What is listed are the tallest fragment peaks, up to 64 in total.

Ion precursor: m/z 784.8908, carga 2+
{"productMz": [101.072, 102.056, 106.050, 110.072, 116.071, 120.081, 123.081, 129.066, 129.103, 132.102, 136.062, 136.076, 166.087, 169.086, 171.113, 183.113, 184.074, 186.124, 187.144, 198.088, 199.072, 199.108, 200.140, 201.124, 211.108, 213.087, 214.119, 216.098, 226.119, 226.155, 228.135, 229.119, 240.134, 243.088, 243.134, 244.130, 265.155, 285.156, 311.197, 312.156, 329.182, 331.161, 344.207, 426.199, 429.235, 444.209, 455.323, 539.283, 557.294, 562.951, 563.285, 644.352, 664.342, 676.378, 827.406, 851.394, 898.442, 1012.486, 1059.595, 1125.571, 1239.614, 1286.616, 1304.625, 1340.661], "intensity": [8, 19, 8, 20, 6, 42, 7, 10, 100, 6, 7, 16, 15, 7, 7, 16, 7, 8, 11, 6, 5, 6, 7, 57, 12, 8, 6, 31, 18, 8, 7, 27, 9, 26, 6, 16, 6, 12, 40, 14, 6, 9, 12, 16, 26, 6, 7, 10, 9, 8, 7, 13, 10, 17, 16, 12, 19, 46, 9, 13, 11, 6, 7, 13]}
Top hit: EVTNLNAYRENVF (prob. 0.99)
Mods: none; Chemical formula: C69H105N19O23; Calculated monoisotopic mass: 1567.7631 Da; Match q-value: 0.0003; Organism: Mus musculus; Neutral mass: 1567.767 Da; Residues the ladder does not order: E1-V2, R9-N11
Interpreted peaks: 102.056 a1; 120.081 Imm-F; 136.076 Imm-Y; 166.087 y1; 186.124 internal NV-CO; 198.088 internal TN-H2O; 200.140 internal NL-CO; 201.124 a2; 211.108 b2-H2O; 214.119 internal NV; 216.098 internal TN; 228.135 internal NL; 229.119 b2; 265.155 y2; 312.156 b3-H2O; 329.182 internal TNL; 426.199 b4-H2O; 444.209 b4; 539.283 b5-H2O; 557.294 b5; 563.285 y9++; 664.342 y5; 827.406 y6; 898.442 y7; 1012.486 y8; 1125.571 y9; 1239.614 y10; 1286.616 b11-H2O; 1304.625 b11; 1340.661 y11

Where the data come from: The specimen is from Mus musculus. Sample conditions: material: brain; strain: C57BL/KS; genotype: Lepr db/+; health: lean control; time: age 15 weeks. No enzymatic digestion preceded the measurement of these peptides. Fragmentation type: HCD.